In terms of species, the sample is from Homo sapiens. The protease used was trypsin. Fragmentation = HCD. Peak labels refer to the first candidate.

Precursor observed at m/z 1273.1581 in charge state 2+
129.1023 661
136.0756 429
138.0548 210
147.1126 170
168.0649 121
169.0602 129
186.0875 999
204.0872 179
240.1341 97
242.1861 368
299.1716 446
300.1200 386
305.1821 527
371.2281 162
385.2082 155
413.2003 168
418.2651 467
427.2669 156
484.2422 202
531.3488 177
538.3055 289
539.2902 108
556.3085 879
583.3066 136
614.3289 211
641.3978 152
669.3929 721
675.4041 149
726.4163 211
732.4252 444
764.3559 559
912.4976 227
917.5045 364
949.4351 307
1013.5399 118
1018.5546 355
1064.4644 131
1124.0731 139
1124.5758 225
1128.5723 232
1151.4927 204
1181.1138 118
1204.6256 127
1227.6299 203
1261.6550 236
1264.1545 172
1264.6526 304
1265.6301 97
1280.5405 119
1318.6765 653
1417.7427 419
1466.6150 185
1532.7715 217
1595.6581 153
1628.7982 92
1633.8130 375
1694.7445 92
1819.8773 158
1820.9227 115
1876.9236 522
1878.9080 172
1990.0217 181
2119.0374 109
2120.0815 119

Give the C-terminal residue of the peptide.
Lysine, written K.

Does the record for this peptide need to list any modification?
No reportable modification.

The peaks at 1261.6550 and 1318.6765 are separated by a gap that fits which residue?
A residue mass of 57.0215, that of glycine (G), matches the observed gap of 57.0215.

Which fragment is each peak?
147.11: y1; 305.18: y3; 418.27: y4; 531.35: y5; 675.40: y7; 732.43: y8; 917.50: y10; 1018.55: y11; 1204.63: y12; 1261.66: y13; 1318.68: y14; 1417.74: y15; 1532.77: y16; 1633.81: y17; 1876.92: y19; 1990.02: y20; 2119.04: y21; 1124.07: y22++; 186.09: b2; 299.17: b3; 427.27: b4; 556.31: b5; 669.39: b6; 726.42: b7; 912.50: b8; 1013.54: b9; 1128.57: b10; 1227.63: b11; 1628.80: b15; 129.10: y1-H2O; 169.06: b2-NH3; 641.40: a6; 1264.15: parent-H2O++; 1264.65: parent-NH3++; 242.19: internal IK; 371.23: internal IKE; 1124.58: y22++ 13C

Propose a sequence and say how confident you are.
GQIKEIGWTDVGGWTGQGGSILGTK (secure, 99%)

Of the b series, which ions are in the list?
b2, b3, b4, b5, b6, b7, b8, b9, b10, b11 and b15.

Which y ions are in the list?
y1, y3, y4, y5, y7, y8, y10, y11, y12, y13, y14, y15, y16, y17, y19, y20, y21 and y22.

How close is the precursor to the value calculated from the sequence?
Computed m/z 1273.1559, giving +1.7 ppm error.